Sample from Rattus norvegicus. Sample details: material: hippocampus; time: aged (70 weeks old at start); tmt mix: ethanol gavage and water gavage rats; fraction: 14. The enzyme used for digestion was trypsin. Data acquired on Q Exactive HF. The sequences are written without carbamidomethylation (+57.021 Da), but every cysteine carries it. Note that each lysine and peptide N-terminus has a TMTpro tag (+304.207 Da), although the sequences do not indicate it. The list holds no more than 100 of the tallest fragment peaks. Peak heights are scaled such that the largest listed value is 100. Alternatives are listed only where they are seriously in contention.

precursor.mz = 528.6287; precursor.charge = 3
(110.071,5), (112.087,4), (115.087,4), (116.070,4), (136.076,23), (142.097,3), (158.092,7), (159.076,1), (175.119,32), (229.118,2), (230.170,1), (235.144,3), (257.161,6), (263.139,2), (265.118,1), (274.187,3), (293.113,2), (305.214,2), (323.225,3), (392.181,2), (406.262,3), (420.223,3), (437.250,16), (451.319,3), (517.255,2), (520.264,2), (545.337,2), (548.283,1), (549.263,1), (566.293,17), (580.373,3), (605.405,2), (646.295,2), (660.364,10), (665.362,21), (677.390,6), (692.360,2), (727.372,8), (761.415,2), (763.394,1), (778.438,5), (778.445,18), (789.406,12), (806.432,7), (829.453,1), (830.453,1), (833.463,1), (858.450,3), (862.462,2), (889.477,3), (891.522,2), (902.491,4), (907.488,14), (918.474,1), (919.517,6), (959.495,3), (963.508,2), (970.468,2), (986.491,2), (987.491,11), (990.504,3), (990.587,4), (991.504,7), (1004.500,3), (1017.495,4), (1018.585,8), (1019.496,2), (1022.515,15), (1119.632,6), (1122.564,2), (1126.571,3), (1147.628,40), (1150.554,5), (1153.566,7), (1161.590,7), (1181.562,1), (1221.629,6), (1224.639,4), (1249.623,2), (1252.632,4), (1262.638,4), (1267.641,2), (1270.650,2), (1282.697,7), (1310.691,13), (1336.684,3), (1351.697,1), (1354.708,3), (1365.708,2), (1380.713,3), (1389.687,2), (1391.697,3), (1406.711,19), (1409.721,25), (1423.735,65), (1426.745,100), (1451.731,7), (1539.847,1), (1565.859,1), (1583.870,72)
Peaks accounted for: 175.119 -> y1, 274.187 -> y2, 437.250 -> y3, 566.293 -> y4, 665.362 -> y5, 778.445 -> y6, 907.488 -> y7, 1022.515 -> y8, 406.262 -> b1, 677.390 -> b3, 806.432 -> b4, 919.517 -> b5, 1018.585 -> b6, 1147.628 -> b7, 1310.691 -> b8, 158.092 -> y1-NH3, 257.161 -> y2-NH3, 420.223 -> y3-NH3, 548.283 -> y4-H2O, 549.263 -> y4-NH3, 761.415 -> y6-NH3, 889.477 -> y7-H2O, 1004.500 -> y8-H2O, 1161.590 -> y9-NH3, 545.337 -> b2-NH3, 660.364 -> b3-NH3, 789.406 -> b4-NH3, 902.491 -> b5-NH3, 778.438 -> a4, 891.522 -> a5, 990.587 -> a6, 1119.632 -> a7, 1282.697 -> a8, 1583.870 -> p, 392.181 -> internal VEY, 112.087 -> imm R-NH3, 136.076 -> imm Y, 305.214 -> tag ion
Call: TRDELVEYVR
How sure: 99%
Elemental formula: C63[13C]7H115N17[15N]2O22; Precursor error: +0.2 ppm; Bond coverage: 9 of 9; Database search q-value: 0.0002; Neutral mass: 1582.864 Da